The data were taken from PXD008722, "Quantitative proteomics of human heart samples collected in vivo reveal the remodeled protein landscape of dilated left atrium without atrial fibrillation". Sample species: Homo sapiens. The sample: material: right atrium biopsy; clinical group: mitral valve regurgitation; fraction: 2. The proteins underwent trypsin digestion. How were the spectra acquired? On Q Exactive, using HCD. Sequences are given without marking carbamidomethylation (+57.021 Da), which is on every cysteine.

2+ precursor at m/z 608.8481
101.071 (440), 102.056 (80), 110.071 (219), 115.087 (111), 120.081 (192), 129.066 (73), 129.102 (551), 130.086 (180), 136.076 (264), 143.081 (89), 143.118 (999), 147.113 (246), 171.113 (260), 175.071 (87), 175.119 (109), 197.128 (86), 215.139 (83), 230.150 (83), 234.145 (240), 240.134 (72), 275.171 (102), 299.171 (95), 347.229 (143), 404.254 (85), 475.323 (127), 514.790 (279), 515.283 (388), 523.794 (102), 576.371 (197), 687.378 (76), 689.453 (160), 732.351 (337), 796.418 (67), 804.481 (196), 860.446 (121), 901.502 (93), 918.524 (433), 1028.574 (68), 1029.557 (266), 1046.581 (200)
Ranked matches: {"GIQNDLTKLSK": "high"}
Modified residues: none
Molecular formula: C52H93N15O18
Calculated monoisotopic mass: 1215.6823 Da
Mass error: -0.5 ppm
Explained intensity: 74%
Bond coverage: 9 of 10
Organism: Homo sapiens
Precursor neutral mass: 1215.682 Da
Stretches of unproven order: G1-I2
Annotation: {"imm. Q": 101.07, "y1-H2O": 129.10, "y1-NH3": 130.09, "a2": 143.12, "y1": 147.11, "b2": 171.11, "LT-H2O internal": 197.13, "LT internal": 215.14, "TK internal": 230.15, "y2": 234.15, "b3": 299.17, "y3": 347.23, "y4": 475.32, "y9-H2O++": 514.79, "y9-NH3++": 515.28, "y9++": 523.79, "y5": 576.37, "y6": 689.45, "y7": 804.48, "y8-NH3": 901.50, "y8": 918.52, "y9-H2O": 1028.57, "y9-NH3": 1029.56, "y9": 1046.58}